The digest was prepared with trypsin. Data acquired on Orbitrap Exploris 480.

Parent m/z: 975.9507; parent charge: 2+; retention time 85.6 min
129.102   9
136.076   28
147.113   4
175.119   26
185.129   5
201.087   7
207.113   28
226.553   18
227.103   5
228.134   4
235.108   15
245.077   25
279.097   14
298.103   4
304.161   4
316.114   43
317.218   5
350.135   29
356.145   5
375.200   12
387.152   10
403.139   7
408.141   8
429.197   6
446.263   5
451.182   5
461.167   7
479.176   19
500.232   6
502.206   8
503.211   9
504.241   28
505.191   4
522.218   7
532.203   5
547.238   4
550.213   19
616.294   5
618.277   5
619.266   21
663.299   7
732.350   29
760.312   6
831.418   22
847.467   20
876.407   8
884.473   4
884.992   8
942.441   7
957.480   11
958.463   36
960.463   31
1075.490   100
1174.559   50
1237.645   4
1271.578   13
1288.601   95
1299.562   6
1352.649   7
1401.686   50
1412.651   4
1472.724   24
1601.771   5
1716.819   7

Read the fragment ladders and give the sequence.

The neutral mass is 1949.887 Da for the 2+ precursor at m/z 975.9507.

y series (read from the C-terminus; start 19.018, water plus a proton):
y1 175.119: +156.101 = R
y2 304.161: +129.042 = E
y3 375.200: +71.039 = A
y4 504.241: +129.041 = E
y5 619.266: +115.025 = D
y6 732.350: +113.084 = L/I
y7 831.418: +99.068 = V
y8 960.463: +129.045 = E
y9 1075.490: +115.027 = D
y10 1174.559: +99.069 = V
y11 1288.601: +114.042 = N
y12 1401.686: +113.085 = L/I
y13 1472.724: +71.038 = A
y14 1601.771: +129.047 = E
Last y ion to whole peptide (MH+): 349.12 = perhaps W + Y (order unknown)

For the b series, read from the N-terminus and start from a proton (1.007):
b2 235.108: +234.101 = perhaps A + Y, or F + S, or H + P (order unknown)
b3 350.135: +115.027 = D
b4 479.176: +129.041 = E
b5 550.213: +71.037 = A
b6 663.299: +113.086 = L/I
b8 876.407: +213.108 = perhaps G + R, or N + V (order unknown)

These singly charged ions give only part of the sequence: [234.101 Da]DEALNVDEVLDEAER. Any L could be I.

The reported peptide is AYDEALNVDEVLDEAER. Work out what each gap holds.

Gap 234.101 -> AY (234.100)
Total: 1949.885 Da calculated, 1949.887 Da from the precursor.

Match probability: 0.99
Interpreted peaks: 1075.490 is y9, 1288.601 is y11, 1401.686 is y12, 1174.559 is y10, 316.114 is internal-DEA, 960.463 is y8, 350.135 is b3, 732.350 is y6, 504.241 is y4, 207.113 is a2, 136.076 is immonium Y, 175.119 is y1, 245.077 is internal-DE, 1472.724 is y13, 831.418 is y7, 619.266 is y5, 479.176 is b4, 550.213 is b5, 235.108 is b2, 279.097 is internal-YD, 1271.578 is y11-NH3, 375.200 is y3, 876.407 is b8, 408.141 is internal-YDE, 663.299 is b6, 201.087 is internal-EA, 522.218 is a5, 461.167 is b4-H2O, 429.197 is internal-DEAL, 760.312 is b7-NH3, 532.203 is b5-H2O, 451.182 is a4, 185.129 is internal-AL, 1601.771 is y14, 228.134 is internal-LN, 304.161 is y2, 298.103 is internal-DEA-H2O